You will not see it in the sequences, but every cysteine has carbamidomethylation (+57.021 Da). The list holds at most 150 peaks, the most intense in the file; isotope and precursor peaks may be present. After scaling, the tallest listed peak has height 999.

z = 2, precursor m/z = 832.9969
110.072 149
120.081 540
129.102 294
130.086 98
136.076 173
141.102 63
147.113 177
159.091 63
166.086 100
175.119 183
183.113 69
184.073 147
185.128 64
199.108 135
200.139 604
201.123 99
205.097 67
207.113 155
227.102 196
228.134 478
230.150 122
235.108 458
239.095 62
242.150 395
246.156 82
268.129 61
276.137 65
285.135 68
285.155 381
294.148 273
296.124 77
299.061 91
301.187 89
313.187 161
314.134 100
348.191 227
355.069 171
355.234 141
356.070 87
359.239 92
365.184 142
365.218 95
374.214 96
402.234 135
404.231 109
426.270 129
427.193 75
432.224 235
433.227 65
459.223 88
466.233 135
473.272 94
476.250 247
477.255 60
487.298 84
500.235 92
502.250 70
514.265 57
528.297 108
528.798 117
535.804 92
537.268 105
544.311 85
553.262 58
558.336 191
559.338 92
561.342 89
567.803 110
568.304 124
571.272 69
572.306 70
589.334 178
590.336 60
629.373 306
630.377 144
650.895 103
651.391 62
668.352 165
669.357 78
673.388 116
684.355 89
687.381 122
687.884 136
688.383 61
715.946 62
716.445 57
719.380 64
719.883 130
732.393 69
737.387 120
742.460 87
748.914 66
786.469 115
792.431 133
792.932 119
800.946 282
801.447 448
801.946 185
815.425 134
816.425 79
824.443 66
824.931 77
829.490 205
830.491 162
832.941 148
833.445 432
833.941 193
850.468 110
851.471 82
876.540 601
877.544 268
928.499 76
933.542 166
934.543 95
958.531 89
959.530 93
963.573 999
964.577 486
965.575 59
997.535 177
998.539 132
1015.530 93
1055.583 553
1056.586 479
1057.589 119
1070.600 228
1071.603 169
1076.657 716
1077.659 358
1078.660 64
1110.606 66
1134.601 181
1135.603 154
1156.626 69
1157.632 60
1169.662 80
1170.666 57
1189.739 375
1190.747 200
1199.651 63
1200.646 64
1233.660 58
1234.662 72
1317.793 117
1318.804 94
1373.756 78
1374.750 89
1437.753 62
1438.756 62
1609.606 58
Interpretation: YALQLISPAHLVALR
ID confidence: 0.99
Modifications: none; Formula: C78H129N21O19; Matched intensity: 31%; Bond coverage: 8 of 14; Species: Phaffia rhodozyma; Neutral mass: 1663.979 Da; Order not shown by the fragments: Y1-A2, P8-V12, A13-L14
Fragment ions: y1 (175.12); y3 (359.24); y8 (876.54); y9 (963.57); y10 (1076.66); y11 (1189.74); y12 (1317.79); y13 2+ (715.95); b2 (235.11); b3 (348.19); b4 (476.25); b5 (589.33); y12-NH3 2+ (650.90); y14-H2O 2+ (742.46); b4-NH3 (459.22); b5-NH3 (572.31); a2 (207.11); a5 (561.34); int ALQ (313.19); int LQL (355.23); int ALQL (426.27); Imm-H (110.07); Imm-Y (136.08); b4 M+1 (477.26); b5 M+1 (590.34); y12-NH3 2+ M+1 (651.39); y13 2+ M+1 (716.45); y8 M+1 (877.54); y9 M+1 (964.58); y9 M+2 (965.58); y10 M+1 (1077.66); y10 M+2 (1078.66); y11 M+1 (1190.75); y12 M+1 (1318.80)

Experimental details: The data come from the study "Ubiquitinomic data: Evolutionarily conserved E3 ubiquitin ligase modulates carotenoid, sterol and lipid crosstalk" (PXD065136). The material is from Phaffia rhodozyma. Sample conditions: strain: CBS 6938; material: cells; time: 12 h culture; extract: K-ε-GG ubiquitin remnant peptide enrichment. For digestion, trypsin was used. Instrument used: Q Exactive HF-X. Fragmentation used: HCD.